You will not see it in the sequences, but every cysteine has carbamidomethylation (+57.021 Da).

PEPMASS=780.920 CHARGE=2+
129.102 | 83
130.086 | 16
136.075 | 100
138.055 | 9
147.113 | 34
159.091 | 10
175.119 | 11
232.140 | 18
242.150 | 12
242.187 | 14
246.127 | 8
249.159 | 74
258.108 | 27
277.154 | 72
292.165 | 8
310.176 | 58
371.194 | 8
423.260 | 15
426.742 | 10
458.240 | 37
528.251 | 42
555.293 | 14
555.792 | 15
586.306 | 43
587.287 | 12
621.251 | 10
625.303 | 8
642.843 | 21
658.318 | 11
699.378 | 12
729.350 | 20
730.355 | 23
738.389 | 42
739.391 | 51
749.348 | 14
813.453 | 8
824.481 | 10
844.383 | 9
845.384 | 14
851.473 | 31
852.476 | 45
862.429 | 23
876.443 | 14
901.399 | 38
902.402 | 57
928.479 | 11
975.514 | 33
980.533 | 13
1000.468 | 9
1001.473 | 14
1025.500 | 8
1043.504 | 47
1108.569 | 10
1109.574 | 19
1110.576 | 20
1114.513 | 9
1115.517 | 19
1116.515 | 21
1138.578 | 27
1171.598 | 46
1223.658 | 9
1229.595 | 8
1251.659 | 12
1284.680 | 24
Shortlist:
1. YLIKDDQVYIYK 99%
Modified residues: none; Formula: C75H113N15O21; Matched intensity: 51%; Cleavages seen: 10 of 11; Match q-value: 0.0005; Precursor neutral mass: 1559.825 Da; Specificity: one end was not made by the enzyme
Identified fragments: 129.102 y1-18, 130.086 y1-17, 136.075 imm(Y), 147.113 y1, 242.187 int IK, 249.159 a2, 277.154 b2, 292.165 y2-18, 310.176 y2, 423.260 y3, 586.306 y9(2+), 642.843 y10(2+), 813.453 y6, 876.443 b7, 928.479 y7, 975.514 b8, 1025.500 y8-18, 1043.504 y8, 1110.576 a9, 1138.578 b9, 1171.598 y9, 1223.658 a10, 1251.659 b10, 1284.680 y10

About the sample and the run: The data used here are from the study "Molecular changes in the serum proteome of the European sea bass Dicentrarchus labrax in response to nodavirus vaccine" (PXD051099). Taxon: Dicentrarchus labrax. Proteins were cut into peptides with trypsin. Run on Orbitrap Exploris 480.